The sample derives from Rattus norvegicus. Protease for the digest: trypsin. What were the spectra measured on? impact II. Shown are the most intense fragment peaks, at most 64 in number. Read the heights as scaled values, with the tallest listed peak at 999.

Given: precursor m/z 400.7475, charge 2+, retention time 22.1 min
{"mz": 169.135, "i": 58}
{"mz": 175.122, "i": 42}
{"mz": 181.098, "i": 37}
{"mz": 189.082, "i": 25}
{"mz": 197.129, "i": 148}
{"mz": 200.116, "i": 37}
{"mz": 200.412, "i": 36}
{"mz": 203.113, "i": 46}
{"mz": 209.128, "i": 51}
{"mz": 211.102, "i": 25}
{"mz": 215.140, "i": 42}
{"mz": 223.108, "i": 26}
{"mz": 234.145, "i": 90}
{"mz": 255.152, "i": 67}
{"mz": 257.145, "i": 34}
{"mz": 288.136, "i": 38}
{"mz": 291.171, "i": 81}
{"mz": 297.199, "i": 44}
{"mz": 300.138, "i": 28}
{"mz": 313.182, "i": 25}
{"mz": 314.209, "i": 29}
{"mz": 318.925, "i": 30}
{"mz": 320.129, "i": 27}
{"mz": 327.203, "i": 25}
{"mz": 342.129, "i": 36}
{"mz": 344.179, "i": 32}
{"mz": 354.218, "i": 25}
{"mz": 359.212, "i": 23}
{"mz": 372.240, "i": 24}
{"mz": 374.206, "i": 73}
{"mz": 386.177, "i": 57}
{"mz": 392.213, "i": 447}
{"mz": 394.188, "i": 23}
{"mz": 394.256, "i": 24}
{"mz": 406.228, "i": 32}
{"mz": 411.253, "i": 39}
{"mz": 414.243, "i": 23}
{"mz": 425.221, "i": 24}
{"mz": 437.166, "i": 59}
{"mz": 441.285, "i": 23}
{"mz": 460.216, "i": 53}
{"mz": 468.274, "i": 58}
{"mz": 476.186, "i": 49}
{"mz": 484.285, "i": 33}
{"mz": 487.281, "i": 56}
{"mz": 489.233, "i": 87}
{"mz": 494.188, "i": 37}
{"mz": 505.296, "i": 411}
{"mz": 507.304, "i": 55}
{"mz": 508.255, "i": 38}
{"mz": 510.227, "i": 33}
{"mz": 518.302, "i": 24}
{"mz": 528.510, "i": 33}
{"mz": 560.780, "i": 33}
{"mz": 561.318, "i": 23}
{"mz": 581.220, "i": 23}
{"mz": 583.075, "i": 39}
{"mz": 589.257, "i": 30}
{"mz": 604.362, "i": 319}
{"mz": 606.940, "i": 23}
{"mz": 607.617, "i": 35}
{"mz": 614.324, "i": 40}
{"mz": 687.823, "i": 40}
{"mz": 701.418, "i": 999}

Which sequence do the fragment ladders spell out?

For precursor m/z 400.7475 and charge 2+: neutral mass 799.480 Da.

y ladder as read from the C-terminus, with water plus a proton (19.018) as the base:
y2 234.145: +215.127 = a gap that could be K + S
y3 291.171: +57.026 = G
y4 392.213: +101.042 = T
y5 505.296: +113.083 = L/I
y6 604.362: +99.066 = V
y7 701.418: +97.056 = P
Subtract the last y ion from the whole peptide (MH+): 99.07 = V

Combined: VPVLTG[215.127 Da]. These steps give only the mass of each gap. Leu and Ile weigh the same, so both are written L.

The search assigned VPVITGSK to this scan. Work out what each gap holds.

Gap 215.127 -> SK (215.127)
Peptide mass: 799.480 Da (calculated).

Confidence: very high
Fragment annotation:
a2: 169.135
b2: 197.129
int(IT): 215.140
y2: 234.145
y3: 291.171
int(VIT): 314.209
y4-H2O: 374.206
y4: 392.213
y5-H2O: 487.281
y5: 505.296
y6: 604.362
y7: 701.418